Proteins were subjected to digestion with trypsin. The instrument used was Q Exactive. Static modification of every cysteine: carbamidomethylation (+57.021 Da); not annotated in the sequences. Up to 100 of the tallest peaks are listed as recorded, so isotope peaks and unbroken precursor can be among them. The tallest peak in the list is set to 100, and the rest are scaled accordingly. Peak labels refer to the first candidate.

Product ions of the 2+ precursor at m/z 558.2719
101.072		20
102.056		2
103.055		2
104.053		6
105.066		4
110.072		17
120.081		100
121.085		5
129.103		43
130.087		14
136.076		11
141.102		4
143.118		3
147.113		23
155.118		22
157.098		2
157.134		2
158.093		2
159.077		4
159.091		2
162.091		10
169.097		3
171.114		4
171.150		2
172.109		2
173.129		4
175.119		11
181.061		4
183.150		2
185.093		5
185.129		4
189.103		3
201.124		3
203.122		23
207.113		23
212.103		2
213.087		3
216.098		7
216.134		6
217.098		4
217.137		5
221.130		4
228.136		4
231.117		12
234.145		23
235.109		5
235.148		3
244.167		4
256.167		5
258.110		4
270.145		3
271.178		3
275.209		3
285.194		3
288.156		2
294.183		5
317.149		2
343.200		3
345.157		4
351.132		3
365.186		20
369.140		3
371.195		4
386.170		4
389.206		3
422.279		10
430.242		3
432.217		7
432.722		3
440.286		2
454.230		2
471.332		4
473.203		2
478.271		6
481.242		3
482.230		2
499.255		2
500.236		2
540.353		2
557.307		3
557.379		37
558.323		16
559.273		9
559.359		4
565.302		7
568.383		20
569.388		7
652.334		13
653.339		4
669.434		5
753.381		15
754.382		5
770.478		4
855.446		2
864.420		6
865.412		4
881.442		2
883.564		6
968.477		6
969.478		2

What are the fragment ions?
Q immonium 101.07, M immonium 104.05, F immonium 120.08, F immonium+i 121.09, y_1-H2O 129.10, y_1-NH3 130.09, y_1 147.11, int. SI-CO 173.13, int. SI 201.12, a_2 207.11, int. SQ 216.10, y_2-H2O 216.13, b_2-H2O 217.10, y_2 234.15, b_2 235.11, y_2+i 235.15, int. SSI-H2O 270.15, int. SSI 288.16, b_3-H2O 345.16, y_3 365.19, int. TSSI 389.21, y_8-H2O(2+) 432.22, y_8-H2O(2+)+i 432.72, y_4 478.27, y_5 565.30, y_6 652.33, y_6+i 653.34, y_7 753.38, y_7+i 754.38, y_8-NH3 864.42, y_8 881.44, y_9 968.48, y_9+i 969.48

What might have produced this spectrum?
FSQTSSIMSK (confidence 99%)